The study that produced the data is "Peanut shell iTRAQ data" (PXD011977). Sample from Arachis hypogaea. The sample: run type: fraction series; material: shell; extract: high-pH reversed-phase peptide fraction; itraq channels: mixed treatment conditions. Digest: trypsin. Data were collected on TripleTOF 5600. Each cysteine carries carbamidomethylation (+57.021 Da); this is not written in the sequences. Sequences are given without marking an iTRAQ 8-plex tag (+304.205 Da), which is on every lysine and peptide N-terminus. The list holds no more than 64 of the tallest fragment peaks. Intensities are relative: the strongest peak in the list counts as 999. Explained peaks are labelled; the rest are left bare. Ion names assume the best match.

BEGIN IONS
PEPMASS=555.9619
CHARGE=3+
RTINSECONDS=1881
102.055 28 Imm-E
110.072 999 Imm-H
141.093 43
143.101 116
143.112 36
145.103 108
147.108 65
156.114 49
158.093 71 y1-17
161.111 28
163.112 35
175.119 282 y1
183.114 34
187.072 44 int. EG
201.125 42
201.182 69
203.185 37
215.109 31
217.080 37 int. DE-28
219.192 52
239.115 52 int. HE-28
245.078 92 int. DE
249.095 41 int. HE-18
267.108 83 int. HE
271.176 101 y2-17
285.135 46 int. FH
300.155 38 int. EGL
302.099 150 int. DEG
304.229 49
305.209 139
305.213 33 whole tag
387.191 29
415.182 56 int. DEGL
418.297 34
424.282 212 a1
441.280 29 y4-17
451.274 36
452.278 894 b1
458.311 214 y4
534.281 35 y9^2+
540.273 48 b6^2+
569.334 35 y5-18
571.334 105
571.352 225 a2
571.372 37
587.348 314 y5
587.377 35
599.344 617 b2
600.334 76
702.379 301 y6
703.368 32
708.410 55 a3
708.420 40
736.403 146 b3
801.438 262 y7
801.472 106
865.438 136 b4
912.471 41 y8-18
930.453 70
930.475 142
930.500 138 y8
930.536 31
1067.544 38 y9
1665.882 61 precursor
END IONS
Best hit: FFHEVDEGLLR, secure
Elemental formula: C70[13C]7H116N19[15N]O21; Explained intensity: 78%; Cleavages seen: 8 of 10; Stretches of unproven order: G8-L10